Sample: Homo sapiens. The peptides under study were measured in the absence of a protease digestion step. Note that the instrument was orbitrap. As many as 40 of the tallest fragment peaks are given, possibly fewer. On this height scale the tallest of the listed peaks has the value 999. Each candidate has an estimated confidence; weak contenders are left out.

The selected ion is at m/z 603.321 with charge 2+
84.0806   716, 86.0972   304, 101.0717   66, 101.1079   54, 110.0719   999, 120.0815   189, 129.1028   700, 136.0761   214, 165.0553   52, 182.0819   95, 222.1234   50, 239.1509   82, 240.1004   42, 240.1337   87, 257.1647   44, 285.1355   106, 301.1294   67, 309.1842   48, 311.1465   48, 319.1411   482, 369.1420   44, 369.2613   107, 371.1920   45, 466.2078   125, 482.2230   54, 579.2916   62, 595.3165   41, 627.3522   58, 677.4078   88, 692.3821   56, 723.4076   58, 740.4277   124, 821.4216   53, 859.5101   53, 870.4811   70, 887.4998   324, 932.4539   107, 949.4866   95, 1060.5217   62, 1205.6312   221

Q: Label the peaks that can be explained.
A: 182.0819 -> y1, 319.1411 -> y2, 466.2078 -> y3, 579.2916 -> y4, 692.3821 -> y5, 821.4216 -> y6, 949.4866 -> y7, 257.1647 -> b2, 627.3522 -> b5, 740.4277 -> b6, 887.4998 -> b7, 301.1294 -> y2-H2O, 932.4539 -> y7-NH3, 1060.5217 -> y8-NH3, 239.1509 -> b2-H2O, 240.1337 -> b2-NH3, 723.4076 -> b6-NH3, 870.4811 -> b7-NH3, 101.1079 -> a1, 859.5101 -> a7, 1205.6312 -> p, 285.1355 -> int. FH, 371.1920 -> int. QEL, 84.0806 -> Imm-K-NH3, 86.0972 -> Imm-L/I, 101.0717 -> Imm-Q, 110.0719 -> Imm-H, 120.0815 -> Imm-F, 136.0761 -> Imm-Y

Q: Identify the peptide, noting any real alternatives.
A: KQQELLFHY
Est. probability: 99%

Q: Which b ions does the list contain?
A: b2, b5, b6 and b7.

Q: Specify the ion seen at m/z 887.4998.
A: The signal at m/z 887.4998 is annotated b7: the first 7 residues (KQQELLF), charge 1+.